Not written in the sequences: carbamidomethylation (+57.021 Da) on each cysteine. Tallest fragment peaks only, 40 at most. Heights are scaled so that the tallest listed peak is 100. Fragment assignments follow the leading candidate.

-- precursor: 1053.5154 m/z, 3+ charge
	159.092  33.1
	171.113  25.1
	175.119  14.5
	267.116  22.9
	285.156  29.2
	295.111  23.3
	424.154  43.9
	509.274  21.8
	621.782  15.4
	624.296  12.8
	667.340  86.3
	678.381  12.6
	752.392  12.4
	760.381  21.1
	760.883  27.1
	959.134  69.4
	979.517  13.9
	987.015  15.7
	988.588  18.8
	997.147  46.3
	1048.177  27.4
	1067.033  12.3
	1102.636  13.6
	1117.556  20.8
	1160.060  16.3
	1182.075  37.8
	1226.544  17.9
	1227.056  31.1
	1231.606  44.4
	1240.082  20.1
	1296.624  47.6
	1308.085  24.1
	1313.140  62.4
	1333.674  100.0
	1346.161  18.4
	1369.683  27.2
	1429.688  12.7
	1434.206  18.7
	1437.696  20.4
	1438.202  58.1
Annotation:
- y4, 509.27
- y5, 624.30
- y6, 752.39
- y8, 979.52
- y11, 1333.67
- y11++, 667.34
- y12++, 760.38
- y24++, 1437.70
- b2, 171.11
- b3, 285.16
- imm. W, 159.09
- y12++ iso1, 760.88
- y24++ iso1, 1438.20
Candidate peptides:
  VANPSVICSHFAQDLWPEQNIKDSFQK, 0.90
Formula: C141H212N38O43S
Calculated mass: 3157.5291 Da
Share of listed intensity explained: 39%
Cleavages seen: 8 of 26
Precursor neutral mass: 3157.524 Da
Order not shown by the fragments: V1-A2, P4-L15, P17-Q19, N20-I21, S24-K27

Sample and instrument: The sample: run type: standard. The fragments were produced by HCD. Material: synthetic peptides.